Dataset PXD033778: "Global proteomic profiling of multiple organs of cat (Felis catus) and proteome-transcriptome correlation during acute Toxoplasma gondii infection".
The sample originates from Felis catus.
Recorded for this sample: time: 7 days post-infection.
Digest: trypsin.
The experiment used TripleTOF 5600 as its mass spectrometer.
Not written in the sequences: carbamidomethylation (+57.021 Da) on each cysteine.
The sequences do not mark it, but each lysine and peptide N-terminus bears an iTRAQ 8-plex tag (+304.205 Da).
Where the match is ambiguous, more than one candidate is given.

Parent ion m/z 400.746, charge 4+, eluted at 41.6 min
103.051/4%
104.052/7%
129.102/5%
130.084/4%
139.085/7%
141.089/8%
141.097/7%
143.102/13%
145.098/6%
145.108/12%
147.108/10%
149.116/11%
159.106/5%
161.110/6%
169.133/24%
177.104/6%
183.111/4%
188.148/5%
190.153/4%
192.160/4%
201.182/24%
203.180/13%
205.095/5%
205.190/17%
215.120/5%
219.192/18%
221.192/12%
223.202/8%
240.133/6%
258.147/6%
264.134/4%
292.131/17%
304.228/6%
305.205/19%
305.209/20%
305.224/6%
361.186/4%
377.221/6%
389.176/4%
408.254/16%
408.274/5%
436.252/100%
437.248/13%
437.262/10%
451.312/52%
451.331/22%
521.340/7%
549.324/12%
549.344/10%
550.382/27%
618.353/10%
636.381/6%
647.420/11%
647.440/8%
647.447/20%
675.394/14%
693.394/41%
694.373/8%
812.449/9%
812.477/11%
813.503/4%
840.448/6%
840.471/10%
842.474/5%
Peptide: MISGFIPVK (99%)
Chemical formula: C61[13C]14H126N16[15N]2O17S; Theoretical neutral mass: 1598.9679 Da; Bonds covered: 8 of 8; Species: Felis catus
Assignments:
104.052,immonium M
240.133,int ISG-H2O
258.147,int ISG
292.131,int SGF
408.254,a1
436.252,b1
451.312,y1
521.340,a2
549.344,b2
550.382,y2
618.353,b3-H2O
636.381,b3
647.440,y3
693.394,b4
840.448,b5